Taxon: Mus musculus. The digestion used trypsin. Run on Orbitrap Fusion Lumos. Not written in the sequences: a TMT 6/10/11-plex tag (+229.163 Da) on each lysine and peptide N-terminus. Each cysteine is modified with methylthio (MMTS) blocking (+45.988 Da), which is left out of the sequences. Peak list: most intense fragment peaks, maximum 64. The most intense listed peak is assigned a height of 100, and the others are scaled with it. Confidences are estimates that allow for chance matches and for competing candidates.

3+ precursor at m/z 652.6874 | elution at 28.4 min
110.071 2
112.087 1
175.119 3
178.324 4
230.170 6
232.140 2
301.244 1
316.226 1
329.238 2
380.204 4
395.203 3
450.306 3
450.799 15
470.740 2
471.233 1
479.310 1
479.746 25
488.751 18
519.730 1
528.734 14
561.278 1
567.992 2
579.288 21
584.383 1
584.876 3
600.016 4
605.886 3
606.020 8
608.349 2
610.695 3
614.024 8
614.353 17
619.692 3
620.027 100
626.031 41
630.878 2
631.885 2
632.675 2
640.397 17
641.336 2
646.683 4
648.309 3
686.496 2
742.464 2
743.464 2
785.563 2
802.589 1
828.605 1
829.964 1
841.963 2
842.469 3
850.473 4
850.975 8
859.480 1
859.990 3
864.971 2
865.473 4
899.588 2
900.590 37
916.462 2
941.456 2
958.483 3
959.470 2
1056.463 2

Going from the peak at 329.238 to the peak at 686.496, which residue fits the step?
Gap of 357.258 observed, consistent with residue mass 357.258 for lysine (K) with a TMT 6/10/11-plex tag.

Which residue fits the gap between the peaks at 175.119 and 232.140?
Subtraction gives 57.021, which matches the residue mass of glycine (G) (57.021).

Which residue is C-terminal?
That is arginine (R).

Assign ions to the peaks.
precursor-H3PO4 3+ 620.027
b4 900.590
y9-H3PO4 2+ 479.746
y5 579.288
b8-H3PO4 2+ 640.397
b4 2+ 450.799
y9 2+ 528.734
intact tag 230.170
precursor-H2O 3+ 646.683
y1 175.119
y9-H3PO4 958.483
b7 2+ 605.886
y3 395.203
y6-H3PO4 648.309
b2 686.496
y2 232.140
b1 329.238
b3 785.563
y9 1056.463
y9-H2O 2+ 519.730
y5-H2O 561.278
immonium R-NH3 112.087
a1 301.244
b5 2+ 479.310

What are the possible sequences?
VKVDGPRS(ph)PSYGR [firm, 99%]

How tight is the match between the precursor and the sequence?
The theoretical value, m/z 652.6871, yields a relative error of +0.4 ppm.

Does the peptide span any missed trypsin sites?
2, after K2 and R7.

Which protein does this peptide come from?
Serine/arginine-rich splicing factor 1 (Srsf1, Q6PDM2), residues 192 to 204.